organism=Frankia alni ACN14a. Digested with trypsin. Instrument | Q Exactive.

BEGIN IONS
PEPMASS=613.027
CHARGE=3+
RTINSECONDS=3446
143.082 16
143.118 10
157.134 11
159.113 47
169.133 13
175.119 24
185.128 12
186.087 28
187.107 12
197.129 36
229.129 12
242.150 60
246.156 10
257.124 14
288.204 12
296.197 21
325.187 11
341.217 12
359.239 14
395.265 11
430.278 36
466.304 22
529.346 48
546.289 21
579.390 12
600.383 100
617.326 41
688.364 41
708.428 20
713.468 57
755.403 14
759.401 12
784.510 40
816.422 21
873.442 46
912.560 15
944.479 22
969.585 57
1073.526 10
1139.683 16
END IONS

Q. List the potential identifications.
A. AAVVTGAGAGIGQAIAVALAR (near certain)

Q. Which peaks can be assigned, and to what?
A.
143.08	b2
157.13	int(AI-CO)
175.12	y1
185.13	int(AI)
186.09	int(GQ)
229.13	y2-NH3
242.15	b3
246.16	y2
257.12	int(GQA)
341.22	b4
359.24	y3
430.28	y4
529.35	y5
600.38	y6
713.47	y7
755.40	b10
784.51	y8
912.56	y9
969.59	y10
1139.68	y12
Likely co-fragmented peptide: SVPVVVALEAGGAAAEELR (3+), giving b2 187.11, y2 288.20, y4 546.29, y5 617.33, y6 688.36, y7 759.40, y8 816.42, y9 873.44, y10 944.48, y11 1073.53